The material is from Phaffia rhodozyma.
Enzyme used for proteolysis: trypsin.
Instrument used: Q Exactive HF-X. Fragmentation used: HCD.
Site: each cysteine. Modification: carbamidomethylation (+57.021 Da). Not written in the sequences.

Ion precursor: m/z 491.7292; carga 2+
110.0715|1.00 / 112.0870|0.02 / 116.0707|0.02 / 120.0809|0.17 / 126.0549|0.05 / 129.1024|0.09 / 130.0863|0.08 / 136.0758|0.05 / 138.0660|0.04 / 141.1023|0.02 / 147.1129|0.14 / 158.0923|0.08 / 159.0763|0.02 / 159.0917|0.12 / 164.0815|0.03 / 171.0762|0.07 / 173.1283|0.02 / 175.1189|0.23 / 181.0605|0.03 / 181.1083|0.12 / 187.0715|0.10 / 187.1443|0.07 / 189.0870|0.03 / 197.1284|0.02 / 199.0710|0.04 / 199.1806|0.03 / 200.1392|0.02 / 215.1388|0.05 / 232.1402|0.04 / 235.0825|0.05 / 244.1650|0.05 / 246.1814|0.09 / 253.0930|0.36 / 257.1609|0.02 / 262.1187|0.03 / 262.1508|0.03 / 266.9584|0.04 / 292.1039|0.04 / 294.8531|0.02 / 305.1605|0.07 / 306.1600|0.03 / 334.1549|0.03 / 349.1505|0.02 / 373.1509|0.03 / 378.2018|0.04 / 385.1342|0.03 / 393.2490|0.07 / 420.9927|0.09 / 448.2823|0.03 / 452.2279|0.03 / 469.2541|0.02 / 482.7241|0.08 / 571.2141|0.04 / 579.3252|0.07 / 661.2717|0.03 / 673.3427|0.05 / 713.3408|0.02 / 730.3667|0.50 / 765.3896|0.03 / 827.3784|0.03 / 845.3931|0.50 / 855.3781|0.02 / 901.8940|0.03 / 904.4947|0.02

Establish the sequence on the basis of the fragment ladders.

Precursor m/z 491.7292 at 2+ works out to 981.444 Da neutral mass.

Stepping through the y ions from the C-terminus, beginning from water plus a proton (19.018):
y1 175.1189: +156.1011 = R
y3 469.2541: +294.1352 = perhaps F + F
y5 673.3427: +204.0886 = a gap that fits F + G (order open)
y6 730.3667: +57.0240 = G
y7 845.3931: +115.0264 = D
Gap between the last y ion and the whole peptide (MH+): 137.06 = H

b ladder (N-terminus first), start = proton (1.007):
b2 253.0930: +252.0857 = a gap that fits D + H (order open)
b 661.2717: +408.1787 = a gap of unknown composition
From the last b ion up to MH+ less water: 303.17 = a gap that fits F + R (order open)

Across the two ladders, b 661.2717 to the complement of y 469.2541: 147.07 = F
Across the two ladders, b 661.2717 to the complement of y 175.1189: 147.07 = F

These singly charged ions give only part of the sequence: HDG[gap 204.0886]FFR.

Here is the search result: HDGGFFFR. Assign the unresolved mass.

The gap of 204.0886 is GF, calculated 204.090.
Its calculated mass is 981.446 Da, and the precursor gives 981.444.

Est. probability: 99%
Annotation:
m/z 175.1189: y(1) +R
m/z 469.2541: y(3) +FF
m/z 673.3427: y(5) +GF
m/z 730.3667: y(6) +G
m/z 845.3931: y(7) +D
m/z 253.0930: b(2) +HD
m/z 661.2717: b(6)
m/z 158.0923: y(1)-NH3
m/z 305.1605: y(2)-NH3
m/z 452.2279: y(3)-NH3
m/z 713.3408: y(6)-NH3
m/z 827.3784: y(7)-H2O
m/z 235.0825: b(2)-H2O
m/z 292.1039: b(3)-H2O
m/z 482.7241: p-H2O²⁺
m/z 262.1187: internal GGF
m/z 110.0715: imm H
m/z 112.0870: imm R-NH3
m/z 120.0809: imm F